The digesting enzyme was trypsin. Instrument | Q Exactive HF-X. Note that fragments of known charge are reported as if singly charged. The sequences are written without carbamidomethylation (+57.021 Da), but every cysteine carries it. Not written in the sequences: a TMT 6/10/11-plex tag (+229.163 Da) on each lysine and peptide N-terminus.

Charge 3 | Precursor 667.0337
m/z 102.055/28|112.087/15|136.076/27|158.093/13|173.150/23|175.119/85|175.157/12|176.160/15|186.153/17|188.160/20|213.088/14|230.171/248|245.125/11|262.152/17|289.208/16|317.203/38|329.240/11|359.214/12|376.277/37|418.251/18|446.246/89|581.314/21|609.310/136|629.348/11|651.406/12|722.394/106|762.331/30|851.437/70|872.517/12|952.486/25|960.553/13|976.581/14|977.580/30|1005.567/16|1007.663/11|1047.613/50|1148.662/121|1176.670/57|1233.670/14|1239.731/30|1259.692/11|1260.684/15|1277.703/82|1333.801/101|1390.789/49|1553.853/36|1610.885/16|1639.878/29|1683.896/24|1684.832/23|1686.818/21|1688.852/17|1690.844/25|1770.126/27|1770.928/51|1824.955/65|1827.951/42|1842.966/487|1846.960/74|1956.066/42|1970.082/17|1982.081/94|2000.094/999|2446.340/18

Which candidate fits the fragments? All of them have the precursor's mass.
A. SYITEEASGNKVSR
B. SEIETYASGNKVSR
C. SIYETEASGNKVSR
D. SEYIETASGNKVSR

(D)
The matched b and y ions number 8 for A, 9 for B, 10 for C and 14 for D.

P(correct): 99%
Fragment ions: 175.119 [y1] | 262.152 [y2] | 976.581 [y7] | 1047.613 [y8] | 1148.662 [y9] | 1277.703 [y10] | 1390.789 [y11] | 1553.853 [y12] | 317.203 [b1] | 446.246 [b2] | 609.310 [b3] | 722.394 [b4] | 851.437 [b5] | 952.486 [b6] | 158.093 [y1-NH3] | 245.125 [y2-NH3] | 872.517 [y6-NH3] | 1259.692 [y10-H2O] | 1260.684 [y10-NH3] | 289.208 [a1] | 418.251 [a2] | 581.314 [a3] | 102.055 [immonium E] | 112.087 [immonium R-NH3] | 136.076 [immonium Y] | 230.171 [whole tag]